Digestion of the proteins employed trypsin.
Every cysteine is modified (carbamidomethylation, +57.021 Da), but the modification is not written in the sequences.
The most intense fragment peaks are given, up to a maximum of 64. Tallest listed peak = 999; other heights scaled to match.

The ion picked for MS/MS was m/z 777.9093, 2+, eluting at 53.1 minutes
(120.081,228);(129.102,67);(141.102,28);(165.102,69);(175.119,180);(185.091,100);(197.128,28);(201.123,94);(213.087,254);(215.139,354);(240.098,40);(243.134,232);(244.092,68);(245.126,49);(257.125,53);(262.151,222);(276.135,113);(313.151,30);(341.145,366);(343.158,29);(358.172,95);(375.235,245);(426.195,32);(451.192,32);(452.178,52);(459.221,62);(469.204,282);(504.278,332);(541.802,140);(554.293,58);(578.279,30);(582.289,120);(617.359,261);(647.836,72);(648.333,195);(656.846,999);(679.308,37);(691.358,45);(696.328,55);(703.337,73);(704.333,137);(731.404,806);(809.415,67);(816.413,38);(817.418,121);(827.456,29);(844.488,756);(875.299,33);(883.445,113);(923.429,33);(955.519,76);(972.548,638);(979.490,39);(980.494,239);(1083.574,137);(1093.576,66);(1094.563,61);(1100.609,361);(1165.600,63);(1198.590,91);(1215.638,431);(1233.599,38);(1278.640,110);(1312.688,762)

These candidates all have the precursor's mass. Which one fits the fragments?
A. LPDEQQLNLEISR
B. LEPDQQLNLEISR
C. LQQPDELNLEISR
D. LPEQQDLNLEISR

LEPDQQLNLEISR, candidate B.

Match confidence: 99%
Peaks accounted for: y(1) 175.12 | y(2) 262.15 | y(3) 375.24 | y(4) 504.28 | y(5) 617.36 | y(6) 731.40 | y(7) 844.49 | y(8) 972.55 | y(9) 1100.61 | y(10) 1215.64 | y(11) 1312.69 | y(11)²⁺ 656.85 | b(2) 243.13 | y(2)-NH3 245.13 | y(7)-NH3 827.46 | y(8)-NH3 955.52 | y(9)-NH3 1083.57 | y(9)-H2O²⁺ 541.80 | y(11)-H2O²⁺ 647.84 | y(11)-NH3²⁺ 648.33 | a(2) 215.14 | int. PD-CO 185.09 | int. IS 201.12 | int. PD 213.09 | int. DQ 244.09 | int. QQ 257.13 | int. PDQ 341.15 | int. PDQQ 469.20 | int. PDQQL 582.29 | int. PDQQLN 696.33